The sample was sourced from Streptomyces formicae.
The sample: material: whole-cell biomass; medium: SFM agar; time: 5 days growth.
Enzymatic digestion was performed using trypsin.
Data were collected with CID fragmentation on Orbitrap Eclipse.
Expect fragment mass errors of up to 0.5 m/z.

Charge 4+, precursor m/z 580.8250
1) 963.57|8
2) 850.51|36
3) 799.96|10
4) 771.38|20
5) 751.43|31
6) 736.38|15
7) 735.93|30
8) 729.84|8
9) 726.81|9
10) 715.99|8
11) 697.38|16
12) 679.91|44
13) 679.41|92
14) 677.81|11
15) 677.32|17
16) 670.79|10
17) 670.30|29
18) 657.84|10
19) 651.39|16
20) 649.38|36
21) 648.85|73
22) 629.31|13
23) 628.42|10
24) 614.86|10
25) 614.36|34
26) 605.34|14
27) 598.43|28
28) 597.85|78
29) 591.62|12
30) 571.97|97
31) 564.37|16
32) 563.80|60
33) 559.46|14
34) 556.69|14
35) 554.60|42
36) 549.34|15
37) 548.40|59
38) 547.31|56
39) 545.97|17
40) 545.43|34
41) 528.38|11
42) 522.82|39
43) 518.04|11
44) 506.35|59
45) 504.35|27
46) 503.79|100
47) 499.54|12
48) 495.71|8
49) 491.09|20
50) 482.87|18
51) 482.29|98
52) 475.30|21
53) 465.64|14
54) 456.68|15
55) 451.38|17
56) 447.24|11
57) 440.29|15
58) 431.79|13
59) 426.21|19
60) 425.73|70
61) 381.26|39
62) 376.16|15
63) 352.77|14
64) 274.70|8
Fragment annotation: 451.38 (y1) | 548.40 (y2) | 547.31 (y8++) | 597.85 (y9++) | 679.41 (y10++) | 735.93 (y11++) | 751.43 (b4) | 850.51 (b5) | 963.57 (b6) | 614.36 (b8++) | 657.84 (b9++) | 729.84 (b11++) | 648.85 (b9-H2O++) | 549.34 (y2 13C)
Assignment: [TMTpro]-DPAYVIYTSGSTGRPK[TMTpro] (high)
Precursor mass error: -0.5 ppm; Matched intensity: 30%; Cleavages seen: 9 of 15; Protein: Siderophore biosynthesis non-ribosomal peptide synthetase modules (KY5_3423, A0A291Q9R1); Protein positions: 1695-1710; Measured neutral mass: 2319.271 Da; Order not shown by the fragments: D1-Y4, G10-S11, T12-R14